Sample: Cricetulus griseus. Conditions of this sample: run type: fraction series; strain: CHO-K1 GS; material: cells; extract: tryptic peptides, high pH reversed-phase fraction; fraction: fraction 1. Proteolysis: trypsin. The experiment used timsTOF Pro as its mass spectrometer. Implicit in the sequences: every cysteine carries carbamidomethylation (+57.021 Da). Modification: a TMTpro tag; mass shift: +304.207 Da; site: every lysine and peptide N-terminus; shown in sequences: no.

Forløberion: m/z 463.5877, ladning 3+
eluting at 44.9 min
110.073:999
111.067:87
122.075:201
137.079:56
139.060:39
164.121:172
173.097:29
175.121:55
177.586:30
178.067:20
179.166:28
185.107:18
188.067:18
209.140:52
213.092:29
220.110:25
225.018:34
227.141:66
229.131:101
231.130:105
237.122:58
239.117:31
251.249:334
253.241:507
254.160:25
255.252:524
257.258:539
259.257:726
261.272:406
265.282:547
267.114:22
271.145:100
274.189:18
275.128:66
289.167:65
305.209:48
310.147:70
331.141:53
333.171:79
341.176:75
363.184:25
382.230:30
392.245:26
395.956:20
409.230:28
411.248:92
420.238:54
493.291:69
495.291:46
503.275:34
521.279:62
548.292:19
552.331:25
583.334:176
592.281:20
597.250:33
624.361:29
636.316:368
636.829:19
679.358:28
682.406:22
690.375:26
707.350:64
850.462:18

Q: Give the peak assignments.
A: 110.073 [imm(H)], 175.121 [y(1)+], 274.189 [y(2)+], 392.245 [a(1)+], 411.248 [y(3)+], 420.238 [b(1)+], 493.291 [a(2)+], 503.275 [b(2)-H2O+], 521.279 [b(2)+], 583.334 [y(5)+], 636.316 [b(3)+], 679.358 [a(4)+], 682.406 [y(6)+], 707.350 [b(4)+], 850.462 [y(8)-H2O+]

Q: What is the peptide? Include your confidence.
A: DTDAVATHVR (confidence 99%)

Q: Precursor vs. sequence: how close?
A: The mass error is +2.3 ppm, as the calculated m/z is 463.5866.

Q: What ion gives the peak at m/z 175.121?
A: For m/z 175.121, the assignment is y(1)+: the last residue (R), charge 1+.

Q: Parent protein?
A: Cytochrome P450 2U1 (H671_1g2328, A0A061IKL8), residues 85 to 94 (not unique: other genes encoding it, 1).

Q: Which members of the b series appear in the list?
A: b1, b2, b3 and b4.